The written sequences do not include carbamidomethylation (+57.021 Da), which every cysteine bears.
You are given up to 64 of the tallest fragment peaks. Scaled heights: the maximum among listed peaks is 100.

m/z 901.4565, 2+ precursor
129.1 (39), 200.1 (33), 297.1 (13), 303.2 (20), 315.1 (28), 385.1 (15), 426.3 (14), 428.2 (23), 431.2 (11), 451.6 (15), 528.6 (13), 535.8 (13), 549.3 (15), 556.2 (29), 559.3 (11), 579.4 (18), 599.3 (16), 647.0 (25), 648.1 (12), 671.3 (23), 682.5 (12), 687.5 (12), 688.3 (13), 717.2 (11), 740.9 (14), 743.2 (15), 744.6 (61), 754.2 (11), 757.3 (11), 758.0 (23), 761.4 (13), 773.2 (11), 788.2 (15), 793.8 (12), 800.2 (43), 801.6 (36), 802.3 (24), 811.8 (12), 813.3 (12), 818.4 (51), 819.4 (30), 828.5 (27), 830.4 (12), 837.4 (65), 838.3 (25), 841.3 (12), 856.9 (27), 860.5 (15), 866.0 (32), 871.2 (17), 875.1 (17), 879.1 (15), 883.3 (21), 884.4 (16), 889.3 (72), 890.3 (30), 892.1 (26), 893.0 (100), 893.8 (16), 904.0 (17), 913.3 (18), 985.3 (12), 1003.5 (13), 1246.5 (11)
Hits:
1. AKDLQDELAGNSEQRK, 99%
Mods: none; Theoretical neutral mass: 1800.8966 Da; Matched intensity: 43%; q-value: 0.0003; Protein: Structural maintenance of chromosomes protein 3 (Smc3, Q9CW03); Protein positions: 309-324; Taxon: Mus musculus; Precursor neutral mass: 1800.898 Da; Stretches of unproven order: N11-E13, R15-K16
Ions assigned: 889.3 y8; 744.6 y13^2; 818.4 y7; 800.2 b7; 129.1 y1-18; 801.6 y14^2; 200.1 b2; 866.0 y15^2; 890.3 y8 iso1; 819.4 y7 iso1; 556.2 b5; 315.1 b3; 428.2 b4; 671.3 b6; 303.2 y2; 913.3 b8; 297.1 b3-18; 761.4 y6; 1246.5 y11; 431.2 y3

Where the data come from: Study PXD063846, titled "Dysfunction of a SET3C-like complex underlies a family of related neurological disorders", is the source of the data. Organism: Mus musculus. Immunoprecipitation of tagged baits from transfected human 293 cells; in-gel or FASP trypsin digestion; nanoLC on 50 cm EASY-Spray C18 column, 190 min gradient; Orbitrap Fusion Lumos DDA or Orbitrap Exploris 480 DIA; MaxQuant. Recorded for this sample: material: cells; treatment: bait: wild-type EGFP-ANKRD11. Digestion: trypsin. Fragmentation method: HCD. Fragment masses are of low resolution, good to about 0.5 m/z.